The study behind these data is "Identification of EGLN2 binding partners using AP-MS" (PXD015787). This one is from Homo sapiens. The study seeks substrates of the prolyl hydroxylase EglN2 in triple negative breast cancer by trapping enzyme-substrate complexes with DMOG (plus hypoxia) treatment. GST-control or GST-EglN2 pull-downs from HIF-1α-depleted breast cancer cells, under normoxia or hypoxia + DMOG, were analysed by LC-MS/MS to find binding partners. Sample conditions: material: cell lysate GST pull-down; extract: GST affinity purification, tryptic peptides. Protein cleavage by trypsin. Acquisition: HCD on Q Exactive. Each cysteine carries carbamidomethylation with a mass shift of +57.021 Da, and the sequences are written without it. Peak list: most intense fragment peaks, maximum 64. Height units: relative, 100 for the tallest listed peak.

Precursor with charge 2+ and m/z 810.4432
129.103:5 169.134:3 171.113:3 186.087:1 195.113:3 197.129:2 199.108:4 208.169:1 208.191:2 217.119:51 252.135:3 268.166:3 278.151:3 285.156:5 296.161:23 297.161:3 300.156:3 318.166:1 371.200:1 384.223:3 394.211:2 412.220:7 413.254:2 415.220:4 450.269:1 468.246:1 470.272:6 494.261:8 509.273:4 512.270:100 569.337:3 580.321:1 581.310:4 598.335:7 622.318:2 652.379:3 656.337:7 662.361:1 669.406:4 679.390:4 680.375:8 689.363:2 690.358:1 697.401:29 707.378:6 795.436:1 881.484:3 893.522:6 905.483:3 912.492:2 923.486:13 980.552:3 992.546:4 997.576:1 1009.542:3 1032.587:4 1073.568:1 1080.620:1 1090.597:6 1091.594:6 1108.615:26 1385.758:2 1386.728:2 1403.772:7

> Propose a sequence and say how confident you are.
GQKGVQVPVSQPPTPT (prob. 99%)

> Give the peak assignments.
217.12 [y2], 318.17 [y3], 415.22 [y4], 512.27 [y5], 923.49 [y9], 186.09 [b2], 371.20 [b4], 470.27 [b5], 598.34 [b6], 697.40 [b7], 893.52 [b9], 980.55 [b10], 1108.62 [b11], 1403.77 [b14], 199.11 [y2-H2O], 300.16 [y3-H2O], 494.26 [y5-H2O], 622.32 [y6-H2O], 905.48 [y9-H2O], 580.32 [b6-H2O], 581.31 [b6-NH3], 679.39 [b7-H2O], 680.38 [b7-NH3], 1090.60 [b11-H2O], 1091.59 [b11-NH3], 1385.76 [b14-H2O], 1386.73 [b14-NH3], 669.41 [a7], 1080.62 [a11], 169.13 [internal VP-CO], 195.11 [internal PP], 197.13 [internal VP], 278.15 [internal PPT-H2O], 285.16 [internal GVQ], 296.16 [internal PPT], 384.22 [internal GVQV], 412.22 [internal PVSQ], 413.25 [internal QKGV], 509.27 [internal PVSQP]

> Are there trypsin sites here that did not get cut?
Cleavage did not occur after K3; the total is 1.

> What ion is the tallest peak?
m/z 512.270 is identified as y5, representing the last 5 residues (PPTPT), charge 1+.

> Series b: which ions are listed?
b2, b4, b5, b6, b7, b9, b10, b11 and b14.